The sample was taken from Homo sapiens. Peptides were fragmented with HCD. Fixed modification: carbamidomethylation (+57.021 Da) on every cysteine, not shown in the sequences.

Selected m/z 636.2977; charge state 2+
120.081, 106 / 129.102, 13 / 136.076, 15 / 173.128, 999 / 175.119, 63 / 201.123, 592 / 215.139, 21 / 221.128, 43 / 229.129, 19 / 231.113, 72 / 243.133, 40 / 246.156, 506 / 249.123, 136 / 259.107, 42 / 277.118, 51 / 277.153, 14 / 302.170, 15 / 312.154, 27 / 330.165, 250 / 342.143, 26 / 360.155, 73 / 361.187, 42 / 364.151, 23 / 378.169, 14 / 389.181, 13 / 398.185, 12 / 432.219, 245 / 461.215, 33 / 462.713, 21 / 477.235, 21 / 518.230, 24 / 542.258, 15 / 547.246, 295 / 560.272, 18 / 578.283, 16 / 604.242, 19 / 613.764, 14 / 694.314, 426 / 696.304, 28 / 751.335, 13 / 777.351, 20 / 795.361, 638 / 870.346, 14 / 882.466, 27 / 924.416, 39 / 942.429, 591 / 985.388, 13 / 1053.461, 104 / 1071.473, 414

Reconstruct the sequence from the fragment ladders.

The precursor sits at m/z 636.2977 with charge 2+, so the neutral mass is 1270.581 Da.

y ladder from the C-terminus, baseline water + proton = 19.018:
y1 175.119: +156.101 = R
y2 246.156: +71.037 = A
y(n) 432.219: +186.063 = a gap that could be W, or A + D, or E + G
y(n) 547.246: +115.027 = D
y(n) 694.314: +147.068 = F
y(n) 795.361: +101.047 = T
y(n) 942.429: +147.068 = F
y(n) 1071.473: +129.044 = E
From the last y ion up to MH+: 200.12 = a gap that could be L/I + S, or T + V

Series: b; read from: N-terminus; start: a proton (1.007):
b2 201.123: +200.116 = a gap that could be L/I + S, or T + V
b3 330.165: +129.042 = E
b4 477.235: +147.070 = F
b5 578.283: +101.048 = T

Reading, N- to C-terminus: <200.116>EFTFD<186.063>AR (unresolved stretches are given as masses).

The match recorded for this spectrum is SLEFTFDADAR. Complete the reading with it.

200.116 Da is SL, whose residues add up to 200.116.
186.063 Da is AD, whose residues add up to 186.064.
Its calculated mass is 1270.583 Da, and the precursor gives 1270.581.

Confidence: 0.99
Marked peaks:
173.128: a2+
795.361: y7+
201.123: b2+
942.429: y8+
246.156: y2+
694.314: y6+
1071.473: y9+
547.246: y5+
330.165: b3+
432.219: y4+
249.123: internal FT
120.081: Imm-F
1053.461: y9-H2O+
231.113: internal FT-H2O
175.119: y1+
277.118: internal EF
221.128: internal FT-CO
259.107: internal EF-H2O
243.133: internal LE
924.416: y8-H2O+
312.154: b3-H2O+
364.151: internal TFD
215.139: internal LE-CO
462.713: y8-H2O++
477.235: b4+
777.351: y7-H2O+
229.129: y2-NH3+
560.272: b5-H2O+
578.283: b5+
302.170: a3+
389.181: y7-H2O++
398.185: y7++